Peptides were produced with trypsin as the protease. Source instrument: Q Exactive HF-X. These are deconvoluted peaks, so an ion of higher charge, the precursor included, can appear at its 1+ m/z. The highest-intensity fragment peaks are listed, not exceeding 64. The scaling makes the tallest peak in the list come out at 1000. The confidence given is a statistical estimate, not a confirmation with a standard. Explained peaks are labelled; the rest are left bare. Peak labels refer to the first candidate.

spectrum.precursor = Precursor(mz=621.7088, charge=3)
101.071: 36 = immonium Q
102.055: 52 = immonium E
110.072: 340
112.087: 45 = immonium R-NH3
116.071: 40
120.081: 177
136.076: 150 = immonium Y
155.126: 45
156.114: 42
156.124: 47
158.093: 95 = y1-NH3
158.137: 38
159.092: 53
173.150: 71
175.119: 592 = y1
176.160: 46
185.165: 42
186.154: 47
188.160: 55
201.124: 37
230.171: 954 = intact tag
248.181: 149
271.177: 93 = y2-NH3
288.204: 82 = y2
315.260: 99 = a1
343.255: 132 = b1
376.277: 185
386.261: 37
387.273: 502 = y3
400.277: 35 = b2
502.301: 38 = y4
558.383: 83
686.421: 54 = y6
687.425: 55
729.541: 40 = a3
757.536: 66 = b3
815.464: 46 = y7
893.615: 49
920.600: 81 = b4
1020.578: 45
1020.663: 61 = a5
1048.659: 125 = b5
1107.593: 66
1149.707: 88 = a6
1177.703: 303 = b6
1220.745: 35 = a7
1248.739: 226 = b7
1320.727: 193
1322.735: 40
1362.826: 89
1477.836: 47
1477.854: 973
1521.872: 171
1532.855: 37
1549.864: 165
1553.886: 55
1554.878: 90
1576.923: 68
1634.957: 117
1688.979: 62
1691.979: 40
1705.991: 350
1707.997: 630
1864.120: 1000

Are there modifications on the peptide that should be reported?
Yes, the peptide carries a TMT 6/10/11-plex tag on the N-terminus and a TMT 6/10/11-plex tag on K3.

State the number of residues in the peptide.
Residues: 12.

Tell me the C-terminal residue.
Arginine, R.

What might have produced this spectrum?
(+229.16)-LGK(+229.16)YQEALDVIR
Confidence: 0.99

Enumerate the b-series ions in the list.
b1, b2, b3, b4, b5, b6 and b7.

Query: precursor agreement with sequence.
The m/z calculates to 621.7083, so the error is +0.8 ppm.

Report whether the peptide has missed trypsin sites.
1, C-terminal to K3.